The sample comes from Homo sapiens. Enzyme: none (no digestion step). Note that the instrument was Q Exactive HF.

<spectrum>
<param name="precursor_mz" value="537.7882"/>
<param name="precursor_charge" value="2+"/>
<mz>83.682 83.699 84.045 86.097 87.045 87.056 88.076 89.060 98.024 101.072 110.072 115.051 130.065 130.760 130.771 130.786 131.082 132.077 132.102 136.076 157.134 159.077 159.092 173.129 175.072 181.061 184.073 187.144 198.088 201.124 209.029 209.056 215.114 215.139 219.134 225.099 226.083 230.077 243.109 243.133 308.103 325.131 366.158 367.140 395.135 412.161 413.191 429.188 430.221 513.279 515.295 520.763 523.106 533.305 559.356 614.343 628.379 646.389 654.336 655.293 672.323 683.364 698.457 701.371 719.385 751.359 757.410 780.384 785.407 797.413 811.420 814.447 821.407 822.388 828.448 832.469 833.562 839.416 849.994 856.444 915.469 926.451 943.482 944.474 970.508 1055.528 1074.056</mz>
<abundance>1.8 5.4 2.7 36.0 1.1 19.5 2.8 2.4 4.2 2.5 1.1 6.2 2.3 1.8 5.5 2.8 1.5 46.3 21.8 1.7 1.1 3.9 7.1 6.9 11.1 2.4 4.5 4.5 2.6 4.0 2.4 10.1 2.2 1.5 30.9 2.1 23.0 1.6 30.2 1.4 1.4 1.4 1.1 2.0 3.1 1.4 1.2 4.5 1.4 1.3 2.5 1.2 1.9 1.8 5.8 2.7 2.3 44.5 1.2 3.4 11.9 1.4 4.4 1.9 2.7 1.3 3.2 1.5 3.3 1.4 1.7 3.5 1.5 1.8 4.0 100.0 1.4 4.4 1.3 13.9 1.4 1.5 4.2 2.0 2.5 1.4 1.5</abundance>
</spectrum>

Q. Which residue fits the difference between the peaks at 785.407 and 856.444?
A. The gap equals 71.037 and corresponds to alanine (A), which has a residue mass of 71.037.

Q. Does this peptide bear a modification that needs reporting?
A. None.

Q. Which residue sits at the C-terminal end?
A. Leucine or isoleucine, L/I.

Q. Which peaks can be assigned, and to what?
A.
m/z 132.102: y(1) +L
m/z 219.134: y(2) +S
m/z 559.356: y(5) +RIA
m/z 646.389: y(6) +S
m/z 832.469: y(7) +W
m/z 243.109: b(2) +NQ
m/z 429.188: b(3) +W
m/z 672.323: b(5) +SR
m/z 785.407: b(6) +I
m/z 856.444: b(7) +A
m/z 943.482: b(8) +S
m/z 201.124: y(2)-H2O
m/z 628.379: y(6)-H2O
m/z 225.099: b(2)-H2O
m/z 226.083: b(2)-NH3
m/z 412.161: b(3)-NH3
m/z 655.293: b(5)-NH3
m/z 839.416: b(7)-NH3
m/z 926.451: b(8)-NH3
m/z 87.056: a(1)
m/z 215.114: a(2)
m/z 757.410: a(6)
m/z 828.448: a(7)
m/z 131.082: int(AS-CO)
m/z 159.077: int(AS)
m/z 430.221: int(WSR)
m/z 84.045: imm(Q-NH3)
m/z 86.097: imm(L/I)
m/z 101.072: imm(Q)
m/z 159.092: imm(W)

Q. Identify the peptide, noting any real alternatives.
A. NQWSRIASL
Est. probability: 99%
Next best: none found

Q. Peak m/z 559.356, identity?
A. The identity of the m/z 559.356 peak is y(5): the last 5 residues (RIASL), charge 1+.

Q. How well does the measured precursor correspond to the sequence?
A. Error in ppm: +0.1 (calculated m/z 537.7882).

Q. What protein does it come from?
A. Cell division cycle 5-like protein (CDC5L, Q99459), residues 29 to 37.